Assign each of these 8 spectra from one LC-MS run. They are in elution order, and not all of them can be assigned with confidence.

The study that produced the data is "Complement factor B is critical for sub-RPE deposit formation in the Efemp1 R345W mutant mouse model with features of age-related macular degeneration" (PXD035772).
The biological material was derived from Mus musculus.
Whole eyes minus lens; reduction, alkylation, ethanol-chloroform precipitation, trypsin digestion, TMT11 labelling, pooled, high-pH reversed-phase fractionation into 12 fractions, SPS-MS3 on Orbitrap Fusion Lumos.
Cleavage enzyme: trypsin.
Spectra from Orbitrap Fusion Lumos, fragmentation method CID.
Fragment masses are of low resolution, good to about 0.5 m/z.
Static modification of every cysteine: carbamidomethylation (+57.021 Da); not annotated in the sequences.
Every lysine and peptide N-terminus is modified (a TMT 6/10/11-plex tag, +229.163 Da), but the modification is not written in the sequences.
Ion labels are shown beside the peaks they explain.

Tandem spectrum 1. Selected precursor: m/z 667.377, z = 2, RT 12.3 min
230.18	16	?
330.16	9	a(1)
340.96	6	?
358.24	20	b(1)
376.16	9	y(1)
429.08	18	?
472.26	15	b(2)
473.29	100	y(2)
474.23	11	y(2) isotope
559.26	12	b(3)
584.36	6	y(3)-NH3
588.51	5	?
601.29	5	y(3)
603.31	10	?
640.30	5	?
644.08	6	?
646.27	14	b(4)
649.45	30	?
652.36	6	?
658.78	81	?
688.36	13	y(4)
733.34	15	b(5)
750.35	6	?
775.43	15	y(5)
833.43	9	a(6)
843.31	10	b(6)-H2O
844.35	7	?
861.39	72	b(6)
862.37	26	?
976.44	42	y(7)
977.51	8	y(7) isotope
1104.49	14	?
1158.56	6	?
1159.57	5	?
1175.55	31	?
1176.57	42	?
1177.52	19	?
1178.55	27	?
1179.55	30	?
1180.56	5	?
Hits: {"QNSSSQPK": "99%"}
Share of listed intensity explained: 49% | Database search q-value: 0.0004 | Precursor neutral mass: 1332.739 Da

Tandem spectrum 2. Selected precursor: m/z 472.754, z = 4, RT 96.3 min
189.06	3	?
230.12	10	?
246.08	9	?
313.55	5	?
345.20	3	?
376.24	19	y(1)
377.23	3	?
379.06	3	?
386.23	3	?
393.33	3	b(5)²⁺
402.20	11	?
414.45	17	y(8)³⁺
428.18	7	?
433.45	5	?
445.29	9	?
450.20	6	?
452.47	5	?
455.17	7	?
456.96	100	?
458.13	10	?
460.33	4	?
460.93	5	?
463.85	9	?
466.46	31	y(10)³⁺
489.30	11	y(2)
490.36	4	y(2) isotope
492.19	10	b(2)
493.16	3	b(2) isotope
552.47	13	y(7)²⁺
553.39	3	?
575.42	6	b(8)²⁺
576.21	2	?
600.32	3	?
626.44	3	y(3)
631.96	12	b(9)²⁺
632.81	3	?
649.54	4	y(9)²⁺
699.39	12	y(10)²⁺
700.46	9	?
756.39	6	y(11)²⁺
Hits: {"M[+15.9949]DVGHGCFIHIK": "99%"}
Share of listed intensity explained: 39% | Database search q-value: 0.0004 | Precursor neutral mass: 1886.987 Da

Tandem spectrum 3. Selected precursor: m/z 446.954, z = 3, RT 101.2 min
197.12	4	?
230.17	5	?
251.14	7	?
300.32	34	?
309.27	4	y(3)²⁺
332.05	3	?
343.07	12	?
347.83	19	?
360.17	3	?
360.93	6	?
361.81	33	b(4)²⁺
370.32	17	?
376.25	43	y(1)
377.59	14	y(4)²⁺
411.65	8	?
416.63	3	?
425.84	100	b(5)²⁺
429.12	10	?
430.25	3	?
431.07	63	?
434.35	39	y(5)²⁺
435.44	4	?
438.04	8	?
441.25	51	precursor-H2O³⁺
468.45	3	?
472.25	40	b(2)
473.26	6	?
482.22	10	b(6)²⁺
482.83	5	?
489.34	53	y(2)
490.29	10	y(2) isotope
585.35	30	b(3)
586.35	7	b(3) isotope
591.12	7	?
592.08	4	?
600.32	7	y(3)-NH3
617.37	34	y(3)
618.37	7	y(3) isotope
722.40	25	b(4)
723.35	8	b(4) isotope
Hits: {"LELHQLK": "99%"}
Share of listed intensity explained: 69% | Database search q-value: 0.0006 | Precursor neutral mass: 1337.840 Da

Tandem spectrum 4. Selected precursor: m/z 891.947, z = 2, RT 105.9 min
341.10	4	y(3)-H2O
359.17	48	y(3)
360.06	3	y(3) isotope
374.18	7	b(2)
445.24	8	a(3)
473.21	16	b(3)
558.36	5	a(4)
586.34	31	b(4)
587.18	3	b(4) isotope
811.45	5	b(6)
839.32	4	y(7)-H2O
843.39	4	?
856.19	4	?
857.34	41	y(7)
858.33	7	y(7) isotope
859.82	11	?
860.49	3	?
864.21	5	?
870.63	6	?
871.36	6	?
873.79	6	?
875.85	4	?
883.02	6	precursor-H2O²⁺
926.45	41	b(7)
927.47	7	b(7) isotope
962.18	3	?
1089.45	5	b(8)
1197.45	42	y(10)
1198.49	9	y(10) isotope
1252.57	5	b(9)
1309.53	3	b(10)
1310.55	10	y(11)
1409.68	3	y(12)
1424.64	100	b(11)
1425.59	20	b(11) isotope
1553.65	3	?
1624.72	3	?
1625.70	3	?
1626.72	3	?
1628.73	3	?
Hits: {"GSVLPQDYYGDPSR": "99%"}
Share of listed intensity explained: 87% | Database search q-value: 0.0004 | Precursor neutral mass: 1781.879 Da

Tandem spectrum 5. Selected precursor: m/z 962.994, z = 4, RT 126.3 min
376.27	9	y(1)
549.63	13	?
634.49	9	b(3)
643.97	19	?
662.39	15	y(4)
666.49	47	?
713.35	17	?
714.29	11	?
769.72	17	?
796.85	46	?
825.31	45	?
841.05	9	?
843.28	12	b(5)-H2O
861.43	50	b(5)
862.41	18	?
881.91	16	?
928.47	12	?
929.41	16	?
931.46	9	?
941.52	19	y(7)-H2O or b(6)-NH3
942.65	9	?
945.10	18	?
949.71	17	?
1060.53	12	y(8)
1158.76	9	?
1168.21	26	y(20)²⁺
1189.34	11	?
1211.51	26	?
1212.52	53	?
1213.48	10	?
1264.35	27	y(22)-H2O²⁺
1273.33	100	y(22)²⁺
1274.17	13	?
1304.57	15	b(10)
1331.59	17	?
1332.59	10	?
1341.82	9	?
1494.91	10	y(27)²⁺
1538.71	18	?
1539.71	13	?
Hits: {"M[+15.9949]EQVQPSASTPIPESSETSQTINTTPTVNTAK": "90%"}
Share of listed intensity explained: 36% | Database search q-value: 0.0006 | Precursor neutral mass: 3847.947 Da

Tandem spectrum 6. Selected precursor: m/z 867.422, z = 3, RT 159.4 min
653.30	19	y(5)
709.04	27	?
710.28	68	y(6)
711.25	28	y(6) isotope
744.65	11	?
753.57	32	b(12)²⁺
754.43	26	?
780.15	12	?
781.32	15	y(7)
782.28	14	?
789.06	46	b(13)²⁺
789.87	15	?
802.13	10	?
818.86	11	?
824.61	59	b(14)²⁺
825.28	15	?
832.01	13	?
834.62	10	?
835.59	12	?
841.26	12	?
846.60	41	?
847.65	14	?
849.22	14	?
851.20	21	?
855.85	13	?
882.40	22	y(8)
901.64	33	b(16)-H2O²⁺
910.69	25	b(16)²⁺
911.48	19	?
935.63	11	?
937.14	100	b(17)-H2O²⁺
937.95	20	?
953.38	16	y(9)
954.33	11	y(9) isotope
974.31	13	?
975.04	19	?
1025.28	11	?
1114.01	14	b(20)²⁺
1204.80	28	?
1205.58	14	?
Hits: {"AFVEVNEEGTEAAAATAGMM[+15.9949]TVR": "55%", "AFVEVNEEGTEAAAATAGM[+15.9949]MTVR": "35%"}
The fragments leave the site open.
Precursor neutral mass: 2599.244 Da

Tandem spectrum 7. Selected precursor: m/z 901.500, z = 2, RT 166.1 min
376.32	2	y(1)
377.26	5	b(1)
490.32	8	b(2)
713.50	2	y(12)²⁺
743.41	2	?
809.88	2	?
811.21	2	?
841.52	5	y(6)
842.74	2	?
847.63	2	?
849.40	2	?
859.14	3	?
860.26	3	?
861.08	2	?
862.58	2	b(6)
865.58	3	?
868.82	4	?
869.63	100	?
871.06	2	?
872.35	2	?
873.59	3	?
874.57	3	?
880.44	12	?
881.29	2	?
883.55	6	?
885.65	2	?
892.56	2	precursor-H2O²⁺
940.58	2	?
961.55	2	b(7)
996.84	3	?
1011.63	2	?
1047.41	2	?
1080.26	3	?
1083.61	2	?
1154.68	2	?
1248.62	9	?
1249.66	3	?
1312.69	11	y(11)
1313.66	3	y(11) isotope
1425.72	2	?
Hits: {"FLPGM[+15.9949]AVGFSSSK": "90%"}
Share of listed intensity explained: 18% | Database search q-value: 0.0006 | Precursor neutral mass: 1800.985 Da

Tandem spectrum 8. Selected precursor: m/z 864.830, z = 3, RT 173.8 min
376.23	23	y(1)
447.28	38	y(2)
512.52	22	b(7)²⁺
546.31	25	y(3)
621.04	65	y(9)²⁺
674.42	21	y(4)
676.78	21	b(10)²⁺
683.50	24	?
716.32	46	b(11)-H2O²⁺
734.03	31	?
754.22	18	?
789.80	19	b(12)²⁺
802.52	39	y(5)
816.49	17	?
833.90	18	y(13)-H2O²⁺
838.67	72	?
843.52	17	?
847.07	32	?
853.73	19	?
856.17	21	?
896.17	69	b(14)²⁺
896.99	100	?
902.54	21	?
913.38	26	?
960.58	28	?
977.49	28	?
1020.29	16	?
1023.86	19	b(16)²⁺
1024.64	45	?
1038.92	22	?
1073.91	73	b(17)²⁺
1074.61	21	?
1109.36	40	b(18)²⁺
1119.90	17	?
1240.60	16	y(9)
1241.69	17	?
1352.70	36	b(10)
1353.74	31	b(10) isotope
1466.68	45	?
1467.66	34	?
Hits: {"LHTTLLDITDPQNVQQVAK": "90%"}
Share of listed intensity explained: 48% | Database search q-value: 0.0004 | Precursor neutral mass: 2591.468 Da